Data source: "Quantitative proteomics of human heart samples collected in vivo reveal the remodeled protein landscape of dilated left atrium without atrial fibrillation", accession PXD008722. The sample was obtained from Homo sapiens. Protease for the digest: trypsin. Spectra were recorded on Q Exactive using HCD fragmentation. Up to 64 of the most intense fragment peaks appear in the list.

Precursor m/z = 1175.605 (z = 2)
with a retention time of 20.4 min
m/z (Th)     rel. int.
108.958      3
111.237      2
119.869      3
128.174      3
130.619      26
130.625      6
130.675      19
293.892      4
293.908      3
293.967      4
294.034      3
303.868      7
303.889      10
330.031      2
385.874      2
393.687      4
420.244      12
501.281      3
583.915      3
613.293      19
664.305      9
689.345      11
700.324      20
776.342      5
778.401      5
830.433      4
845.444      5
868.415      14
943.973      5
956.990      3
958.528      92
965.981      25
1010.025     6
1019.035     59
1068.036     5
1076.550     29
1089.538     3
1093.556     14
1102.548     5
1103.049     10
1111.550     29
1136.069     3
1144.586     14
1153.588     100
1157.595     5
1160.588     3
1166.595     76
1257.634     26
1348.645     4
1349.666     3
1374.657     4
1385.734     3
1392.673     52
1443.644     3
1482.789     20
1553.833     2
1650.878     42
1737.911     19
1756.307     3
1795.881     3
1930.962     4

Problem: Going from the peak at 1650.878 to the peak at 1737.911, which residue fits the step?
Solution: They sit 87.033 apart, and that matches serine (S) (residue mass 87.032).

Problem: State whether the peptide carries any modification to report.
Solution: Negative.

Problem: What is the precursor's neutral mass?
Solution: 2349.195 Da, the result of (m/z minus 1.00728) times 2.

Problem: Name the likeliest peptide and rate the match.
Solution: TPDGNKSPAPKPSDLRPGDVSSK, probability 0.99

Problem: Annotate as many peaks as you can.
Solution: 958.53 y(9), 1166.60 precursor-H2O(2+), 1019.04 y(20)(2+), 1392.67 b(14), 1650.88 y(16), 1076.55 y(21)(2+), 1257.63 y(12), 965.98 b(19)(2+), 700.32 b(7), 1482.79 y(14), 613.29 b(6), 1737.91 y(17), 1093.56 b(11), 868.42 b(9), 420.24 y(4), 689.35 y(7), 1103.05 b(22)(2+) isotope, 1010.03 y(20)-H2O(2+), 1068.04 y(21)-NH3(2+), 1102.55 b(22)(2+), 845.44 y(8), 1374.66 b(14)-H2O, 1930.96 b(19), 1385.73 y(13), 1160.59 y(11), 1553.83 y(15)